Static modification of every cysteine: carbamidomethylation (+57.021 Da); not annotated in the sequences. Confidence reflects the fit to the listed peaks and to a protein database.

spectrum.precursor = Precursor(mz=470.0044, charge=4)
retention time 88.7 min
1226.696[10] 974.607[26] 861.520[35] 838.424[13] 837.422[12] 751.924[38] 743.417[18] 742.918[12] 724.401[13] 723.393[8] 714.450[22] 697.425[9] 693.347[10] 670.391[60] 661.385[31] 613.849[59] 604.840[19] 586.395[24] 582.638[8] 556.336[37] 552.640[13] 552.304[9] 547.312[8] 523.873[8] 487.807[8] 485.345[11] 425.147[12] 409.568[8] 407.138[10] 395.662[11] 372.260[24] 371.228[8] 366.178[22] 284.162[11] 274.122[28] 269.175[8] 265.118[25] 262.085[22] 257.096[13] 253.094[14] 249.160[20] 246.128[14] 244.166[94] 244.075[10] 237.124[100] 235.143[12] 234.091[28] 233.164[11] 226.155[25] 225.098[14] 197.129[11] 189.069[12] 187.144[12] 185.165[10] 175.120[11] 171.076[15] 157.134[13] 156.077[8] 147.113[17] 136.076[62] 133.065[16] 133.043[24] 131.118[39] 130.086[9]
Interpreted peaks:
147.113 → y1 +K
244.166 → y2 +P
372.260 → y3 +K
485.345 → y4 +I
586.395 → y5 +T
714.450 → y6 +Q
861.520 → y7 +F
974.607 → y8 +L
487.807 → y8 2+
556.336 → y9 2+ +H
371.228 → y9 3+
1226.696 → y10 +D
613.849 → y10 2+
409.568 → y10 3+
670.391 → y11 2+ +I
751.924 → y12 2+ +Y
274.122 → b2 +IC
130.086 → y1-NH3
226.155 → y2-H2O
697.425 → y6-NH3
604.840 → y10-H2O 2+
661.385 → y11-H2O 2+
742.918 → y12-H2O 2+
743.417 → y12-NH3 2+
246.128 → a2
225.098 → DH-CO internal
234.091 → CT-CO internal
237.124 → TY-CO internal
244.075 → CT-H2O internal
253.094 → DH internal
262.085 → CT internal
265.118 → TY internal
366.178 → IDH internal
407.138 → CTY-H2O internal
425.147 → CTY internal
133.043 → imm C(cam)
136.076 → imm Y
Possible peptides: {"ICTYIDHLFQTIKPK": "near certain"}
PTMs: only the fixed ones
Monoisotopic mass: 1875.9917 Da
Mass error: -1.7 ppm
Intensity explained: 75%
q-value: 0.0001
Species: Saccharomyces cerevisiae
Neutral mass: 1875.988 Da

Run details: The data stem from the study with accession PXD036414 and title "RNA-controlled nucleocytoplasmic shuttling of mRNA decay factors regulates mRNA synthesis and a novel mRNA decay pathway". The analysed material came from Saccharomyces cerevisiae. The sample: treatment: anti-FLAG pull-down (bait Xrn1-FLAG); extract: SDS-PAGE in-gel tryptic digest. Digestion was done with trypsin. Instrument: Q Exactive; fragmentation: HCD.